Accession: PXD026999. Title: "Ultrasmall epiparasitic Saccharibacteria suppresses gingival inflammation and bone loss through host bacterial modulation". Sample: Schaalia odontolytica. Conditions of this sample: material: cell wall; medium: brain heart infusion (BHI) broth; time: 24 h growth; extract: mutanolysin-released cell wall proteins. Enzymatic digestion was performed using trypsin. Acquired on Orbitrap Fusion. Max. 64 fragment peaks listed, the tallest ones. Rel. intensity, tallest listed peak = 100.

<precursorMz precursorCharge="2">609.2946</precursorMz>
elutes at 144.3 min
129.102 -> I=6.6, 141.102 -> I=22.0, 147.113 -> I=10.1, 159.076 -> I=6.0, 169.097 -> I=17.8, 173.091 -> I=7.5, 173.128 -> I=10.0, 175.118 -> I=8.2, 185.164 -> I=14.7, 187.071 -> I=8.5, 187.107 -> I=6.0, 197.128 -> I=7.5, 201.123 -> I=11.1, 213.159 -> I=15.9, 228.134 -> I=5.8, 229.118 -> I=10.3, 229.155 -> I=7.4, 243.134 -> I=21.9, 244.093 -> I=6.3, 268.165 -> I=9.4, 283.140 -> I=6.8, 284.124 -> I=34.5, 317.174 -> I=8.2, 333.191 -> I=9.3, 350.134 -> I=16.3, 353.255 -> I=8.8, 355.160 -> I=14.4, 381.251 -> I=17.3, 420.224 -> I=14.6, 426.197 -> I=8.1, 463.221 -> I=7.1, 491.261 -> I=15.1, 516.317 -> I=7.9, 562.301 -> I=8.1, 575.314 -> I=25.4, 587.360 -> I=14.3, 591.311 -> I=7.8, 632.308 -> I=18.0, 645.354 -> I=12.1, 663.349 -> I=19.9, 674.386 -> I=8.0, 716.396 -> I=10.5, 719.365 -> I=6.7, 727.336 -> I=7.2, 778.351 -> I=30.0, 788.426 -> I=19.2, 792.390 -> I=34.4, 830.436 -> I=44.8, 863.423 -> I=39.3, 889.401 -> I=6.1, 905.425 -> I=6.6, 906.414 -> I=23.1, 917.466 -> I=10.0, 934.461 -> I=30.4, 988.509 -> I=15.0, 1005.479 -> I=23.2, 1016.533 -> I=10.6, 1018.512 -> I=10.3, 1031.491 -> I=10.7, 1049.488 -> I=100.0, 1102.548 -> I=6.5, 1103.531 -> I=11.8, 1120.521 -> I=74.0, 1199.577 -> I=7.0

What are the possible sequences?
PADAAETAASWK
Confidence: secure

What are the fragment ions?
y1+: 147.113
y2+: 333.191
y3+: 420.224
y4+: 491.261
y5+: 562.301
y6+: 663.349
y7+: 792.390
y8+: 863.423
y9+: 934.461
y10+: 1049.488
y11+: 1120.521
b2+: 169.097
b3+: 284.124
b4+: 355.160
b5+: 426.197
y1-H2O+: 129.102
a2+: 141.102
int AS: 159.076
int TA: 173.091
int AD: 187.071

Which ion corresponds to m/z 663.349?
m/z 663.349 is assigned as y6+, that is, the last 6 residues (TAASWK), charge 1+.